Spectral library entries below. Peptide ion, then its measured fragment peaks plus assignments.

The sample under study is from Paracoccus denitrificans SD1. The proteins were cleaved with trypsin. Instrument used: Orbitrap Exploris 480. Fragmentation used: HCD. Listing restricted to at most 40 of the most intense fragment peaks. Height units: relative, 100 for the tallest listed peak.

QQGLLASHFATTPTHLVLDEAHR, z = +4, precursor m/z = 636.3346
175.119 = 21 (y1)
212.103 = 12
240.098 = 31 (b2-NH3)
251.149 = 13 (HL internal)
297.119 = 47 (b3-NH3)
365.181 = 16
382.208 = 28
409.219 = 24 (b4-H2O)
410.203 = 25 (b4-NH3)
512.258 = 28 (y4)
518.929 = 12
524.935 = 20
545.294 = 25 (y9++)
559.979 = 14
562.964 = 15
579.744 = 12
582.794 = 15
615.651 = 14 (y16+++)
615.987 = 19 (y16+++ isotope)
627.277 = 33
631.833 = 32 (parent-H2O++++)
632.082 = 50 (parent-NH3++++)
632.332 = 37 (parent-NH3++++ isotope)
644.343 = 31 (y11++)
644.664 = 13 (y17+++)
668.342 = 32 (y18+++)
680.377 = 15 (b7-H2O)
706.035 = 41 (y19+++)
709.363 = 14
718.373 = 14 (b14-H2O++)
740.368 = 73 (y6)
745.395 = 15 (y13++)
762.736 = 31 (y21+++)
775.420 = 36
780.910 = 37 (y14++)
839.437 = 100 (y7)
854.444 = 48 (y15++)
952.521 = 53 (y8)
1021.425 = 14
1287.677 = 11 (y11)
Match confidence: 99%